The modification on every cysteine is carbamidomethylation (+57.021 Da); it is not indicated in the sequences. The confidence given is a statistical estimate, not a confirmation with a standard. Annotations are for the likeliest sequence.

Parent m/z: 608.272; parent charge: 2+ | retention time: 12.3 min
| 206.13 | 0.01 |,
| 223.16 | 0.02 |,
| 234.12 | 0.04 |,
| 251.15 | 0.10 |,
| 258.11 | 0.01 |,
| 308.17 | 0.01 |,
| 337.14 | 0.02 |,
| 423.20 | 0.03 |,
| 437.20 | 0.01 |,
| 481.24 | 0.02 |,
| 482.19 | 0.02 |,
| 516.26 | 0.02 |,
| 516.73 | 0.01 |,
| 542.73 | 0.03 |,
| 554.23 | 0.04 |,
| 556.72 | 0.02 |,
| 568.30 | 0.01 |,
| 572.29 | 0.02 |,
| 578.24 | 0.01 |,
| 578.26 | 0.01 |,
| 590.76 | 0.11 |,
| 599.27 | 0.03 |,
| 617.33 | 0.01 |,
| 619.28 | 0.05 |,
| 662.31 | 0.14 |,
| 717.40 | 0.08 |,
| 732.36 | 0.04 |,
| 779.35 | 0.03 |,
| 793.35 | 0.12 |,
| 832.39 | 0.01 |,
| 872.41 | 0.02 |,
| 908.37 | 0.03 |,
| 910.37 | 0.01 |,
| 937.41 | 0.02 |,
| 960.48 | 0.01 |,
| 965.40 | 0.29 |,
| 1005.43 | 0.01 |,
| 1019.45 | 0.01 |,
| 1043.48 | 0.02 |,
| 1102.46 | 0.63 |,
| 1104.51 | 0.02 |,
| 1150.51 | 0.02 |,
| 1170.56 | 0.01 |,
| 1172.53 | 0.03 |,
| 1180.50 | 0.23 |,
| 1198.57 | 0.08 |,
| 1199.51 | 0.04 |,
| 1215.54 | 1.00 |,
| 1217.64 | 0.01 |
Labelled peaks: y3 437.20, y5 662.31, y6 793.35, y7 908.37, y8 965.40, y9 1102.46, b2 251.15, b3 308.17, b4 423.20, b5 554.23, b7 779.35, b8 910.37, y9-H2O^2 542.73, a2 223.16, p-H2O^2 599.27, p 1215.54
Likeliest peptide: LHGDMPQMMR
Confidence: 0.99
Alternative assignments: none found
PTMs: none
Chemical formula: C49H82N16O14S3
Explained intensity: 70%
Backbone bonds with an ion: 7 of 9
Neutral mass: 1214.529 Da

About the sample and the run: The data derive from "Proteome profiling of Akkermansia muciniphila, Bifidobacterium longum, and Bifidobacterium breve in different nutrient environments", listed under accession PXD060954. Organism of origin: Akkermansia muciniphila ATCC BAA-835. Sample details: strain: ATCC BAA-835; treatment: monoculture; medium: BHI base medium; material: cell pellet; time: 24 h. Digested with trypsin. The spectra were recorded on timsTOF Pro.